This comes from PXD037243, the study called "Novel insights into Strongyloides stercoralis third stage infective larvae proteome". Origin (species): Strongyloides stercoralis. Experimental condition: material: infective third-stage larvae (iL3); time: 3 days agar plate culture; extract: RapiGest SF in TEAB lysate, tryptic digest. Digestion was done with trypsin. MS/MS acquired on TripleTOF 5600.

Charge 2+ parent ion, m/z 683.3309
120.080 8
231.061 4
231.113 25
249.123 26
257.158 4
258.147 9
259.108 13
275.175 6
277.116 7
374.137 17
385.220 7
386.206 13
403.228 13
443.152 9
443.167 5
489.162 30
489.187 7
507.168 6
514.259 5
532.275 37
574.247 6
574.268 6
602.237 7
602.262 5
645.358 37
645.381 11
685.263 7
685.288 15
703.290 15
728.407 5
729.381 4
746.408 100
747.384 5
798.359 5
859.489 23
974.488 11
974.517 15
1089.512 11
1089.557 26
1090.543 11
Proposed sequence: EFDDLTLEQQK, probability 0.99
Modified residues: none; Chemical formula: C59H92N14O23; Calculated monoisotopic mass: 1364.6460 Da; Precursor mass error: +0.9 ppm; Share of listed intensity explained: 75%; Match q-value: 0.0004; Protein match: Calcium-transporting ATPase (A0A0K0E519); Precursor neutral mass: 1364.647 Da
Assigned peaks:
- 120.080: immonium F
- 231.061: internal DD
- 249.123: a2+
- 258.147: y2-NH3+
- 259.108: b2-H2O+
- 275.175: y2+
- 277.116: b2+
- 374.137: b3-H2O+
- 385.220: y3-H2O+
- 386.206: y3-NH3+
- 403.228: y3+
- 489.162: b4-H2O+
- 507.168: b4+
- 514.259: y4-H2O+
- 532.275: y4+
- 602.237: b5-H2O+
- 645.358: y5+
- 703.290: b6-H2O+
- 728.407: y6-H2O+
- 729.381: y6-NH3+
- 746.408: y6+
- 859.489: y7+
- 974.517: y8+
- 1089.557: y9+